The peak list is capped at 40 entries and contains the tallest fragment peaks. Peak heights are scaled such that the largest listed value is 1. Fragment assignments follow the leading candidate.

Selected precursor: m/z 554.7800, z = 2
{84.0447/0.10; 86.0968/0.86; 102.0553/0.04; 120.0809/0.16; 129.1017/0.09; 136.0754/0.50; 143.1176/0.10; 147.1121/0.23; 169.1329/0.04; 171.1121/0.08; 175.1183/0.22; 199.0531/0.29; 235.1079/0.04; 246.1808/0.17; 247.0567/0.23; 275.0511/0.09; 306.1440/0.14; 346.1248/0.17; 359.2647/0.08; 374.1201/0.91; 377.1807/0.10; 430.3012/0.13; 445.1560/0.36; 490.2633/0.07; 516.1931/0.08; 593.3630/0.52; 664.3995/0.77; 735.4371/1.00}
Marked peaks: 147.1121: y1 +K, 246.1808: y2 +V, 359.2647: y3 +L, 430.3012: y4 +A, 593.3630: y5 +Y, 664.3995: y6 +A, 735.4371: y7 +A, 275.0511: b2 +C(pyrocam)M, 374.1201: b3 +V, 445.1560: b4 +A, 516.1931: b5 +A, 129.1017: y1-H2O, 247.0567: a2, 346.1248: a3, 143.1176: int. VA-CO, 171.1121: int. VA, 235.1079: int. AY, 306.1440: int. AAY, 377.1807: int. AAYA, 86.0968: immonium L/I, 136.0754: immonium Y
Rank 1: C(pyrocam)MVAAYALVK
Conf.: likely, 75%
Alternative assignments: none close

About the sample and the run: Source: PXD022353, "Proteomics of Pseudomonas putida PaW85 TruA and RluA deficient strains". The sample originates from Pseudomonas putida KT2440. Conditions of this sample: strain: PaW85 (KT2440 isogenic); material: whole cells; genotype: truA deletion; medium: M9 glucose + casamino acids; time: mid-log phase. The digest was prepared with trypsin. Analysis was carried out on LTQ Orbitrap XL.